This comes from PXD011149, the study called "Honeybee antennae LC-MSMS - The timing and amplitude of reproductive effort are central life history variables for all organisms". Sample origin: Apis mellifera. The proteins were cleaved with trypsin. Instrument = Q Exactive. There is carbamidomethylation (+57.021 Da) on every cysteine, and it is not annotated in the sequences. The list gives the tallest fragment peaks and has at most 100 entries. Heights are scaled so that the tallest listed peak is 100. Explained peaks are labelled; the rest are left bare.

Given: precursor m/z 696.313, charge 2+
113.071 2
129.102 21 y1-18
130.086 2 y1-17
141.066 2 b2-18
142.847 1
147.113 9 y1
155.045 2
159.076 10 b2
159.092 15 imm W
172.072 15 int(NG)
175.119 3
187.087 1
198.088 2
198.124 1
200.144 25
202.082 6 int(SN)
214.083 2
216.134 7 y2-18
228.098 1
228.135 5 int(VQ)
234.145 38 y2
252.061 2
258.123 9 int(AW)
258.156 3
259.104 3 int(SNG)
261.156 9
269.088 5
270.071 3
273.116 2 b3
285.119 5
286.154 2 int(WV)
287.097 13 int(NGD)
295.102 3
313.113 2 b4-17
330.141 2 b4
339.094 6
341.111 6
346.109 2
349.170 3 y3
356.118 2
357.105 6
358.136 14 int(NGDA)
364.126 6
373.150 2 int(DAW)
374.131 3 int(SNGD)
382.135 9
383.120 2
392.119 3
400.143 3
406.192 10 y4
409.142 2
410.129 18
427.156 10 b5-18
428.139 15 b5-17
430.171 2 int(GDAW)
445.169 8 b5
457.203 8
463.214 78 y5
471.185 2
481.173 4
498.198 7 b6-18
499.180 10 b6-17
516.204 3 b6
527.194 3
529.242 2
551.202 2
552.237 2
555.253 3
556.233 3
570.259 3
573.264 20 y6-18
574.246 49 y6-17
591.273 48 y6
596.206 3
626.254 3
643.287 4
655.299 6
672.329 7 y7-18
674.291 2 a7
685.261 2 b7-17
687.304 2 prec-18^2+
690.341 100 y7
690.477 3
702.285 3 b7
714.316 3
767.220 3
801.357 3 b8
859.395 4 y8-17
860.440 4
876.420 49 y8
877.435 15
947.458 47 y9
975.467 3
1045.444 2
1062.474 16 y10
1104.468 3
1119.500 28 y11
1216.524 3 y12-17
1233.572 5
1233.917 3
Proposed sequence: ASNGDAWVQGGDSK (prob. 99%)
PTMs: none
Elemental formula: C57H86N18O23
Bond coverage: 12 of 13
Neutral mass: 1390.611 Da